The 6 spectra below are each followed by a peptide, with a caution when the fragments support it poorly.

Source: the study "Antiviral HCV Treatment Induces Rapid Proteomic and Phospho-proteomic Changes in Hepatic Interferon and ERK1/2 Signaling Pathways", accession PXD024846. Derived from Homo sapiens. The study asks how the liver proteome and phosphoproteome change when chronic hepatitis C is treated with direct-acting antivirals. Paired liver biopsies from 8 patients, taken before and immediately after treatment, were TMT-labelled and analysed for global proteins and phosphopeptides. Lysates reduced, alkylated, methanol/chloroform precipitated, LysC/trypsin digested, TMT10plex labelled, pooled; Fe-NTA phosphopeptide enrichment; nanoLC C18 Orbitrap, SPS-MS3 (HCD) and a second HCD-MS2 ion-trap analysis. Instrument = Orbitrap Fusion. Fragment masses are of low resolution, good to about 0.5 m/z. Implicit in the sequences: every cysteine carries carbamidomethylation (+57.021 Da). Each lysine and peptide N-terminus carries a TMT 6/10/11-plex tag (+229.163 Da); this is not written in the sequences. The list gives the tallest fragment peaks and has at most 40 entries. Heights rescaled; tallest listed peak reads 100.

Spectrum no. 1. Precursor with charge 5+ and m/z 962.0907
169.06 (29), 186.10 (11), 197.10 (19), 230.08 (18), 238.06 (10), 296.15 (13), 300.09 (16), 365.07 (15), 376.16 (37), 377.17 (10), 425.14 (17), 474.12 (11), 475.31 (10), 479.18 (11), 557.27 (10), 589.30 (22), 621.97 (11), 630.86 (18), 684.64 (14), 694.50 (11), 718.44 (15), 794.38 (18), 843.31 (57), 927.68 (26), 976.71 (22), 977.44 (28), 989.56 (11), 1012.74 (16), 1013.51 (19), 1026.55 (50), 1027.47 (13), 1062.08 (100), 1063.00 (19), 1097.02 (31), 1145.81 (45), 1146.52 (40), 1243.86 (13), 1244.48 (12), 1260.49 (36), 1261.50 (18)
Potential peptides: no reliable match

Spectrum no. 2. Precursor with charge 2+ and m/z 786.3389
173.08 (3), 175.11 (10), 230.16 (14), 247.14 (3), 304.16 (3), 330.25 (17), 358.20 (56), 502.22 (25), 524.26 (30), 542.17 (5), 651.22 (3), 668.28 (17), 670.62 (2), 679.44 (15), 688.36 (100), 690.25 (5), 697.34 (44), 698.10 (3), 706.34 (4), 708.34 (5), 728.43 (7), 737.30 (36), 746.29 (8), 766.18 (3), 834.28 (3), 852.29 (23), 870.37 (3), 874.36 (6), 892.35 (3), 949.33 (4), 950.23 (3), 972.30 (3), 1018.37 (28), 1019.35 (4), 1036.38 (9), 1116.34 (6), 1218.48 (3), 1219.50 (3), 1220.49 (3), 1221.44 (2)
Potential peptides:
#1 QPS(ph)PSPS(ph)PTER: fair, 75%
#2 QPSPS(ph)PS(ph)PTER: speculative, 20%
Localization is not certain.
Protein's organism: Homo sapiens
Peak identities, assuming the first: y1 175.11, y2 304.16, a1 330.25, b1 358.20, y4 502.22, b3-H3PO4 524.26, y5-H2O 651.22, y6-H3PO4 668.28, b5-H3PO4 708.34, p-H3PO4^2 737.30, y6 766.18, y8-H3PO4 852.29, b7-H3PO4 972.30, y10-H3PO4 1116.34

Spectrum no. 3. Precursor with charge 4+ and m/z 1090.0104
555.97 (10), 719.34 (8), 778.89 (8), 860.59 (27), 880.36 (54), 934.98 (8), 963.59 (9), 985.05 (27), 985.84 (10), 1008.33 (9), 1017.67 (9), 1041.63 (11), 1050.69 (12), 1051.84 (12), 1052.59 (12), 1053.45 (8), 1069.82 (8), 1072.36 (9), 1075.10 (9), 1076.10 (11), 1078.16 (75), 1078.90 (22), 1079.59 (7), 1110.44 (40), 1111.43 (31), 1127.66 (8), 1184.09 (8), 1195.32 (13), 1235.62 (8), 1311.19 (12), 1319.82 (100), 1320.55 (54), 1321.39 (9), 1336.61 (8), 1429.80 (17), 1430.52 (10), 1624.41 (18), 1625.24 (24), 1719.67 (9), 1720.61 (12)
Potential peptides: no confident match

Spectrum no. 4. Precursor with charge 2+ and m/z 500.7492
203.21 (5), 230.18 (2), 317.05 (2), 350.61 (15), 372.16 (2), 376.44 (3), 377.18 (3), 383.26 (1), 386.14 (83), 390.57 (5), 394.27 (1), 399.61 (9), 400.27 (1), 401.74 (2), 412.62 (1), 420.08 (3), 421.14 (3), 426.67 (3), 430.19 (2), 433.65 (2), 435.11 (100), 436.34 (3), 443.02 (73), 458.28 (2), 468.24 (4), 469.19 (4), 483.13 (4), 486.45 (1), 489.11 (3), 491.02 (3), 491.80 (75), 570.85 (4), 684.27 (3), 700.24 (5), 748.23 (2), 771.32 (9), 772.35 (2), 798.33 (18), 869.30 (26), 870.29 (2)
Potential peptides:
#1 SIS(ph)SNAL: tentative, 55%
#2 S(ph)ISSNAL: speculative, 35%
#3 SISS(ph)NAL: speculative, 10%
Localization is not certain.
Protein's organism: Homo sapiens
Peak identities, assuming the first: y2 203.21, y4-H2O or b6-H3PO4^2 386.14, b2 430.19, p-H2O^2 491.80, b5-H3PO4 700.24, b6-H3PO4 771.32, b6-H3PO4+i 772.35, b5 798.33, b6 869.30, b6+i 870.29

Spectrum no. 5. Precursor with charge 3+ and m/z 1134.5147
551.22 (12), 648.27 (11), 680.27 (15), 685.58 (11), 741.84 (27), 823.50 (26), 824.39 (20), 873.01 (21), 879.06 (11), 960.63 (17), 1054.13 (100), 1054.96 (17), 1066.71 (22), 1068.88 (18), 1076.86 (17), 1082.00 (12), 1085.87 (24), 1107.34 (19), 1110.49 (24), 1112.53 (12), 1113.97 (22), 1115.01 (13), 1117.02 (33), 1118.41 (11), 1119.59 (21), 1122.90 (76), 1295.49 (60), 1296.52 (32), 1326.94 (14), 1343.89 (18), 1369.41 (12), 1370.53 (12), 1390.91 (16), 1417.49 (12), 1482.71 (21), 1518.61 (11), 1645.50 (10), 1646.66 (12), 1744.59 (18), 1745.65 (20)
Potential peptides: none found

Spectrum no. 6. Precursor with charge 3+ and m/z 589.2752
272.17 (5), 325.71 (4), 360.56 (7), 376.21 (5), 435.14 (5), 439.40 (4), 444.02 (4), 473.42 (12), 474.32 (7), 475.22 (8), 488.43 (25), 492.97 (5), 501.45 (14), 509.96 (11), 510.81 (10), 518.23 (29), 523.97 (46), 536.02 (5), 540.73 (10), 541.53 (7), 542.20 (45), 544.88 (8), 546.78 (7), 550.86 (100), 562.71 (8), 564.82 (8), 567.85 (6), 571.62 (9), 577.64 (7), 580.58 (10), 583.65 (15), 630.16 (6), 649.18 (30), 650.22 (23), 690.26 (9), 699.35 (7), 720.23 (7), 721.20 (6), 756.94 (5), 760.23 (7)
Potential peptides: none found